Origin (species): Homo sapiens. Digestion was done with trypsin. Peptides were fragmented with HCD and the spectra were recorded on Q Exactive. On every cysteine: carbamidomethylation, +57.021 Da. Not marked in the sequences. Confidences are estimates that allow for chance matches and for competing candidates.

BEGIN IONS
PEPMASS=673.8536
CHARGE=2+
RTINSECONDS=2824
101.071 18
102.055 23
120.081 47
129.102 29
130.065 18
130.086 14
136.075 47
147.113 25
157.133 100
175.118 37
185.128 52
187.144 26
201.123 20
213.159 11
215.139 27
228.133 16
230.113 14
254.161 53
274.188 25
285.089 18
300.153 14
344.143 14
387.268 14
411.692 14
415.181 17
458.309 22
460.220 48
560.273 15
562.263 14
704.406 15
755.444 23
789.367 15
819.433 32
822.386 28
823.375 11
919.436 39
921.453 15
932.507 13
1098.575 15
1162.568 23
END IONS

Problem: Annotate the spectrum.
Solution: 157.133 -> a2 | 175.118 -> y1 | 185.128 -> b2 | 274.188 -> y2 | 300.153 -> b3 | 344.143 -> LDD internal | 387.268 -> y3 | 415.181 -> b4 | 458.309 -> y4 | 704.406 -> y6 | 819.433 -> y7 | 932.507 -> y8 | 1098.575 -> y10-CH4SO | 1162.568 -> y10

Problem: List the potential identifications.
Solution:
* ALDDLDM[+15.9949]VAIVR (0.99)

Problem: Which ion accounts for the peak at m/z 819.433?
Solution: The peak at m/z 819.433 is y7: the last 7 residues (DMVAIVR), charge 1+.

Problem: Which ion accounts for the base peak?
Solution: Identity of m/z 157.133: a2 - the first 2 residues (AL), charge 1+, minus CO.